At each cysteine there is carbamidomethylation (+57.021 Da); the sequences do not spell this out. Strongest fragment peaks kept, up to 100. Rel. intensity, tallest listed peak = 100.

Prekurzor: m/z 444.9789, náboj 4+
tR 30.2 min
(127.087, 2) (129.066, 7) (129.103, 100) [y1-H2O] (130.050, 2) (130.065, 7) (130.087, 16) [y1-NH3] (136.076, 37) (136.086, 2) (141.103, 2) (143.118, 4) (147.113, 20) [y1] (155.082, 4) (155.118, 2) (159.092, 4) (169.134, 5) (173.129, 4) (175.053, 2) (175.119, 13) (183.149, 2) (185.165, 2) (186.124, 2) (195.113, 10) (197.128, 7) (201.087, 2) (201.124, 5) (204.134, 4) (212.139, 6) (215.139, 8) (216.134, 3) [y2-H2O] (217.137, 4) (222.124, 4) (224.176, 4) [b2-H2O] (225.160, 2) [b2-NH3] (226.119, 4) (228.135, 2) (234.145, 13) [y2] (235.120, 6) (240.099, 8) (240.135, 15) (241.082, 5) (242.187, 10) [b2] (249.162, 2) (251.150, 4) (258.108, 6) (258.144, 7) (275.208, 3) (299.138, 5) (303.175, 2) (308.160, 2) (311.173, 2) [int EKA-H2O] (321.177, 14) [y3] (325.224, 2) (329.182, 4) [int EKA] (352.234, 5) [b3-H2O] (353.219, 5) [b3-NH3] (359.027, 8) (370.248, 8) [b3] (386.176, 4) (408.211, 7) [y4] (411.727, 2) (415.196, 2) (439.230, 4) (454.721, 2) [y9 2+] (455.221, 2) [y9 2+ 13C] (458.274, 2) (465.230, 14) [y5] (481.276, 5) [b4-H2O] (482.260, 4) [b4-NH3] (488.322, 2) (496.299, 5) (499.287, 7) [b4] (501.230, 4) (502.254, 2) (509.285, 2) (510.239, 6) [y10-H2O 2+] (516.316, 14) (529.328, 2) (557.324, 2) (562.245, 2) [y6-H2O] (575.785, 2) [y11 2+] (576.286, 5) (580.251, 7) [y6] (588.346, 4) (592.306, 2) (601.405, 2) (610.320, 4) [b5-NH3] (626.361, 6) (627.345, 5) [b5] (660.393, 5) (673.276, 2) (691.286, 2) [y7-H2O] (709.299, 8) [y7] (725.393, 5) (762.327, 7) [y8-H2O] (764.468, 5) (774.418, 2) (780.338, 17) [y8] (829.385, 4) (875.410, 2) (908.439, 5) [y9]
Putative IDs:
1) KLQEQLEKAEDGSSSK 99%
Elemental formula: C73H125N21O30
Calculated monoisotopic mass: 1775.8901 Da
Error: -2.0 ppm
Share of listed intensity explained: 49%
Neutral mass: 1775.886 Da

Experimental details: Organism: Homo sapiens. Cleavage enzyme: trypsin. The fragmentation method was HCD.